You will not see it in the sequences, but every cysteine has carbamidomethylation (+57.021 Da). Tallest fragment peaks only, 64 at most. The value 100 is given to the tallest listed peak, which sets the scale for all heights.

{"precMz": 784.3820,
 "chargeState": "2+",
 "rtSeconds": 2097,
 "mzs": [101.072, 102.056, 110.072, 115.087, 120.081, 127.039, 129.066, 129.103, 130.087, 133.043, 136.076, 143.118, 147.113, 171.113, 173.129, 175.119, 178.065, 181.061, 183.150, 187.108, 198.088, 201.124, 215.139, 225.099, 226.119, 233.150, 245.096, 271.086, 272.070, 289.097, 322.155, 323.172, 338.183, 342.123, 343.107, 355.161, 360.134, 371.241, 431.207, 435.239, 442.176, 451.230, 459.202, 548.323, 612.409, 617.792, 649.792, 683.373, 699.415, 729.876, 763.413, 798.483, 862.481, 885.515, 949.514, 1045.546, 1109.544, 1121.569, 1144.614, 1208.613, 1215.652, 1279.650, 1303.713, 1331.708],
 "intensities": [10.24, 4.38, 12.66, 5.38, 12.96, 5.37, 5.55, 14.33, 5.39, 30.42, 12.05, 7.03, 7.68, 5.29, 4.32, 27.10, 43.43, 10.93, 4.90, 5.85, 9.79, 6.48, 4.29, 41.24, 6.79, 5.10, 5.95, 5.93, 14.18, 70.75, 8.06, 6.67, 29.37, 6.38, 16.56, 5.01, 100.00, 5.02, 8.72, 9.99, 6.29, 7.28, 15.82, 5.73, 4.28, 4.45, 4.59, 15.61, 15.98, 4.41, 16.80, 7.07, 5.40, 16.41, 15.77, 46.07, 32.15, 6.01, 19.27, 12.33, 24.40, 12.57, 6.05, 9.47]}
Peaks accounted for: y1 +R 175.119, y2 +M[Oxidation] 322.155, y3 +I 435.239, y4 +I 548.323, y6 +SQ 763.413, y7 +V 862.481, y8 +S 949.514, y9 +C 1109.544, y10 +V 1208.613, y11 +A 1279.650, b2 +CQ 289.097, b3 +A 360.134, b4 +V 459.202, y3-CH4SO 371.241, y6-CH4SO 699.415, y7-CH4SO 798.483, y8-CH4SO 885.515, y9-CH4SO 1045.546, y10-CH4SO 1144.614, y11-CH4SO 1215.652, b2-H2O 271.086, b2-NH3 272.070, b3-H2O 342.123, b3-NH3 343.107, b4-NH3 442.176, a1 133.043, a4 431.207, AV-CO internal 143.118, AV internal 171.113, SV internal 187.108, Imm-Q 101.072
Best candidate: CQAVCSVSQIIM[Oxidation]R
Conf.: 0.99
Could also be: nothing close
Formula: C62H110N20O21S3 | Calculated mass: 1566.7317 Da | Precursor error: +11.3 ppm | Explained intensity: 64% | Backbone bonds with an ion: 10 of 12 | Observed mass: 1566.749 Da | Order taken from the database: C1-Q2, S8-Q9

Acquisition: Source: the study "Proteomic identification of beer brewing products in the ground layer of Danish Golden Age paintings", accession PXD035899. Experimental condition: material: painting ground layer (canvas). Cleavage enzyme: trypsin. Instrument: Q Exactive HF, HCD.